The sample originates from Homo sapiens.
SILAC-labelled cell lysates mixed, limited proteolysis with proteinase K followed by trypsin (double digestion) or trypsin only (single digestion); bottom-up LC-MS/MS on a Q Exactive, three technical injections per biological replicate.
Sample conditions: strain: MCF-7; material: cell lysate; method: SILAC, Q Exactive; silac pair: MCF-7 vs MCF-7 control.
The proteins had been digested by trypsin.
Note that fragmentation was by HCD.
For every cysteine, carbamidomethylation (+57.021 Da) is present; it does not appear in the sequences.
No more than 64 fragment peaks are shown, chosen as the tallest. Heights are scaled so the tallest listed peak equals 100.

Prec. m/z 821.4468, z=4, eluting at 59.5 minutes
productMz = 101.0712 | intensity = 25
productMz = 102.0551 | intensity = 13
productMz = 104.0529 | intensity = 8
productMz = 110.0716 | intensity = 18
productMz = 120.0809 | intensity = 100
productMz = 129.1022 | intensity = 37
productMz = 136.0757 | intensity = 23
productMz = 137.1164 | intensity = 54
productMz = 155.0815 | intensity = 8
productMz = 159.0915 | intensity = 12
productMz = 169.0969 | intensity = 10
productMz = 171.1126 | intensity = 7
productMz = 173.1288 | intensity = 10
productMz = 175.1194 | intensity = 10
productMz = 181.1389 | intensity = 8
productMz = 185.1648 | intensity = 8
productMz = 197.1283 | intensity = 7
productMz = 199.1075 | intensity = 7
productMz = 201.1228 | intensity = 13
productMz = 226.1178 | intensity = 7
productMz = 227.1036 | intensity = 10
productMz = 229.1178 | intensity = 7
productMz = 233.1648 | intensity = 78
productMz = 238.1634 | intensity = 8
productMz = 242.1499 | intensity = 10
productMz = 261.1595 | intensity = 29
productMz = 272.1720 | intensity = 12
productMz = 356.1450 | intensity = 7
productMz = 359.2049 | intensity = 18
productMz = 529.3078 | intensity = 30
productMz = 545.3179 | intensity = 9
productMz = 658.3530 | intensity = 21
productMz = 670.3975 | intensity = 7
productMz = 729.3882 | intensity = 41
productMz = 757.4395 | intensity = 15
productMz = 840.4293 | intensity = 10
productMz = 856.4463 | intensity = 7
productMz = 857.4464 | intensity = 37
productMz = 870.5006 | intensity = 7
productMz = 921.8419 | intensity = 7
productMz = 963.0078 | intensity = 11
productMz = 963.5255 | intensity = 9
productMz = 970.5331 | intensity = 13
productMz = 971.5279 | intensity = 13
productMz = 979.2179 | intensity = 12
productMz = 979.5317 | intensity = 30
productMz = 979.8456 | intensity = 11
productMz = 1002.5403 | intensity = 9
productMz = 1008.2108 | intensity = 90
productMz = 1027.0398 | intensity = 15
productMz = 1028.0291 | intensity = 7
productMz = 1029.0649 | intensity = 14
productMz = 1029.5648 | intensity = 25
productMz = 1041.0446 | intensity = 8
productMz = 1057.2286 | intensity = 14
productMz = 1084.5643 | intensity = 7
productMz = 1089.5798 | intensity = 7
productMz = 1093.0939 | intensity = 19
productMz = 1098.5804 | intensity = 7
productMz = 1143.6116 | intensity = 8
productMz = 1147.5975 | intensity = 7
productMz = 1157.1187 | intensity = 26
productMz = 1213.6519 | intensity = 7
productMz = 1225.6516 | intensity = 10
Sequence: LFSGDVVLTARDVTRGQAAVQQLQAEGLSPR (prob. 90%)
Modified residues: none
Error: +3.1 ppm
Intensity explained: 65%
Bond coverage: 14 of 30
Protein: Carbonyl reductase [NADPH] 1 (CBR1, P16152)
Position in protein: 28-58
Taxon: Homo sapiens
Precursor neutral mass: 3281.758 Da
Matched peaks:
productMz = 101.0712 | intensity = 25 | ion = Imm-Q
productMz = 102.0551 | intensity = 13 | ion = Imm-E
productMz = 104.0529 | intensity = 8 | ion = ?
productMz = 110.0716 | intensity = 18 | ion = ?
productMz = 120.0809 | intensity = 100 | ion = Imm-F
productMz = 129.1022 | intensity = 37 | ion = ?
productMz = 136.0757 | intensity = 23 | ion = ?
productMz = 137.1164 | intensity = 54 | ion = ?
productMz = 155.0815 | intensity = 8 | ion = ?
productMz = 159.0915 | intensity = 12 | ion = ?
productMz = 169.0969 | intensity = 10 | ion = ?
productMz = 171.1126 | intensity = 7 | ion = internal-AV
productMz = 173.1288 | intensity = 10 | ion = internal-VT-CO
productMz = 175.1194 | intensity = 10 | ion = y1
productMz = 181.1389 | intensity = 8 | ion = ?
productMz = 185.1648 | intensity = 8 | ion = ?
productMz = 197.1283 | intensity = 7 | ion = ?
productMz = 199.1075 | intensity = 7 | ion = ?
productMz = 201.1228 | intensity = 13 | ion = internal-VT
productMz = 226.1178 | intensity = 7 | ion = ?
productMz = 227.1036 | intensity = 10 | ion = ?
productMz = 229.1178 | intensity = 7 | ion = ?
productMz = 233.1648 | intensity = 78 | ion = a2
productMz = 238.1634 | intensity = 8 | ion = ?
productMz = 242.1499 | intensity = 10 | ion = internal-QL
productMz = 261.1595 | intensity = 29 | ion = b2
productMz = 272.1720 | intensity = 12 | ion = y2
productMz = 356.1450 | intensity = 7 | ion = ?
productMz = 359.2049 | intensity = 18 | ion = y3
productMz = 529.3078 | intensity = 30 | ion = y5
productMz = 545.3179 | intensity = 9 | ion = ?
productMz = 658.3530 | intensity = 21 | ion = y6
productMz = 670.3975 | intensity = 7 | ion = ?
productMz = 729.3882 | intensity = 41 | ion = y7
productMz = 757.4395 | intensity = 15 | ion = ?
productMz = 840.4293 | intensity = 10 | ion = y8-NH3
productMz = 856.4463 | intensity = 7 | ion = ?
productMz = 857.4464 | intensity = 37 | ion = y8
productMz = 870.5006 | intensity = 7 | ion = ?
productMz = 921.8419 | intensity = 7 | ion = y26(3+)
productMz = 963.0078 | intensity = 11 | ion = ?
productMz = 963.5255 | intensity = 9 | ion = ?
productMz = 970.5331 | intensity = 13 | ion = y9
productMz = 971.5279 | intensity = 13 | ion = y9 iso1
productMz = 979.2179 | intensity = 12 | ion = ?
productMz = 979.5317 | intensity = 30 | ion = b19(2+)
productMz = 979.8456 | intensity = 11 | ion = ?
productMz = 1002.5403 | intensity = 9 | ion = ?
productMz = 1008.2108 | intensity = 90 | ion = y29(3+)
productMz = 1027.0398 | intensity = 15 | ion = ?
productMz = 1028.0291 | intensity = 7 | ion = ?
productMz = 1029.0649 | intensity = 14 | ion = b20(2+)
productMz = 1029.5648 | intensity = 25 | ion = b20(2+) iso1
productMz = 1041.0446 | intensity = 8 | ion = ?
productMz = 1057.2286 | intensity = 14 | ion = y30(3+)
productMz = 1084.5643 | intensity = 7 | ion = b21-NH3(2+)
productMz = 1089.5798 | intensity = 7 | ion = ?
productMz = 1093.0939 | intensity = 19 | ion = b21(2+)
productMz = 1098.5804 | intensity = 7 | ion = y10
productMz = 1143.6116 | intensity = 8 | ion = ?
productMz = 1147.5975 | intensity = 7 | ion = ?
productMz = 1157.1187 | intensity = 26 | ion = b22(2+)
productMz = 1213.6519 | intensity = 7 | ion = b23(2+)
productMz = 1225.6516 | intensity = 10 | ion = ?